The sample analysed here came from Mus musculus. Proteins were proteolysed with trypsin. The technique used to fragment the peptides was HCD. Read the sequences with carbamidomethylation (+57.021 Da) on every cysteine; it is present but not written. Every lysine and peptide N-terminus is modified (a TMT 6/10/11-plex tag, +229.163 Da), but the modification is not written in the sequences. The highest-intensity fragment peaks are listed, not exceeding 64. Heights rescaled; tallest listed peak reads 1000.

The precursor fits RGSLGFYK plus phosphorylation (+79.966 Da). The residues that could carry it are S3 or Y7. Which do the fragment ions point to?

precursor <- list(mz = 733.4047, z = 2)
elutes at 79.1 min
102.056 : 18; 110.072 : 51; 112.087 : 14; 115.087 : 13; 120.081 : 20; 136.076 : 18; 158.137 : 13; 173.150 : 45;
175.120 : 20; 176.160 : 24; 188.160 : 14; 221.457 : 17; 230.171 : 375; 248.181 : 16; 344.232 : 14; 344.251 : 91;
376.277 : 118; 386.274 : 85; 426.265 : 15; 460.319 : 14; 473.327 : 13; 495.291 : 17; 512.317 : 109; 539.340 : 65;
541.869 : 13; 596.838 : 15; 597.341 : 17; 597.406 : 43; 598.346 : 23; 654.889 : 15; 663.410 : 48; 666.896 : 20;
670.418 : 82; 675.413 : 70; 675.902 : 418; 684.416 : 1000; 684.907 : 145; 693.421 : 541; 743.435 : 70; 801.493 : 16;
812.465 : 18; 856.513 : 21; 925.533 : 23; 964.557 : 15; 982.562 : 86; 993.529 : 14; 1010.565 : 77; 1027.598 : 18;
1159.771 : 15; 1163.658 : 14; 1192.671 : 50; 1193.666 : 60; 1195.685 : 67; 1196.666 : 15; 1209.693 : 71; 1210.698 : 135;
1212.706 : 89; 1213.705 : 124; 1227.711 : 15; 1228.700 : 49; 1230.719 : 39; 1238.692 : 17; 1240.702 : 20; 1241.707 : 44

Looking at y2 at 539.340, y4 at 743.435 and y5 at 856.513, the match is with S3, not with Y7. The modification resides on S3; written in full, RGS[+79.9663]LGFYK.

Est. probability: 99%
Fragment ions:
112.087: imm(R-NH3)
120.081: imm(F)
136.076: imm(Y)
230.171: tag ion
376.277: y1
386.274: b1
426.265: b2-NH3
512.317: b3-H3PO4
539.340: y2
684.416: parent-H3PO4²⁺
743.435: y4
856.513: y5
925.533: y6-H3PO4
982.562: y7-H3PO4